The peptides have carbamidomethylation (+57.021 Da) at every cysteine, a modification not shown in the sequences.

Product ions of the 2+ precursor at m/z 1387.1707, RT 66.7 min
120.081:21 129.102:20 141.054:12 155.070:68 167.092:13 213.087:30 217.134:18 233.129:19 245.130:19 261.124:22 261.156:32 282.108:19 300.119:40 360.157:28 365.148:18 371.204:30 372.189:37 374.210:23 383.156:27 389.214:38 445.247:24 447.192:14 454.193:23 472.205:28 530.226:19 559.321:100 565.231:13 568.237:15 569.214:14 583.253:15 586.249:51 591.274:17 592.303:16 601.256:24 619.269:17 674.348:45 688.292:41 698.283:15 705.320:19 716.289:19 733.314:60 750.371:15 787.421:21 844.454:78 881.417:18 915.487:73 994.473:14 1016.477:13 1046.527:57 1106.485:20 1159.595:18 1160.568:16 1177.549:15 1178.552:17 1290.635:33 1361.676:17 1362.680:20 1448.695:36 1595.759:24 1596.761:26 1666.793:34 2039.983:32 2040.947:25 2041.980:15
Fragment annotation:
ion	m/z
y2 +NK	261.16
y3 +Q	389.21
y5 +GI	559.32
y6 +D	674.35
y7 +L	787.42
y8 +G	844.45
y9 +A	915.49
y10 +M	1046.53
y11 +L	1159.60
y12 +M	1290.64
y13 +A	1361.68
y14 +S	1448.70
b2 +FP	245.13
b3 +D	360.16
b4 +S	447.19
b6 +TA	619.27
b7 +N	733.31
b11	1177.55
y1-H2O	129.10
y3-H2O	371.20
y3-NH3	372.19
b5-H2O	530.23
b6-H2O	601.26
b7-NH3	716.29
a2	217.13
a6	591.27
a7	705.32
int(PD)	213.09
int(PY-CO)	233.13
int(PY)	261.12
int(PDS-H2O)	282.11
int(PDS)	300.12
int(PYLA)	445.25
int(PDSTA)	472.21
int(PDSTAN)	586.25
immonium F	120.08
b11 isotope	1178.55
y13 isotope	1362.68
Candidate: FPDSTANPYLAFSAMLMAGLDGIQNK as its M+1 isotope - confident
Molecular formula: C124H190N30O38S2; Share of listed intensity explained: 68%; Backbone bonds with an ion: 18 of 25; Neutral mass: 2772.327 Da (M+1 peak); Residues whose order the peaks leave open: F1-P2, T5-A6, P8-A11, G22-I23, N25-K26

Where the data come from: The sample was taken from Methylomonas sp. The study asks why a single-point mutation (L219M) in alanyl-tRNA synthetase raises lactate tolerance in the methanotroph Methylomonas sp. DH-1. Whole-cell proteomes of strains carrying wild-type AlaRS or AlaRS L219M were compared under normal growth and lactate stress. Conditions of this sample: strain: DH-1; material: cells; medium: nitrate mineral salts medium with 20% methane. Cleaved with trypsin. Instrument and fragmentation method: Q Exactive Plus, HCD.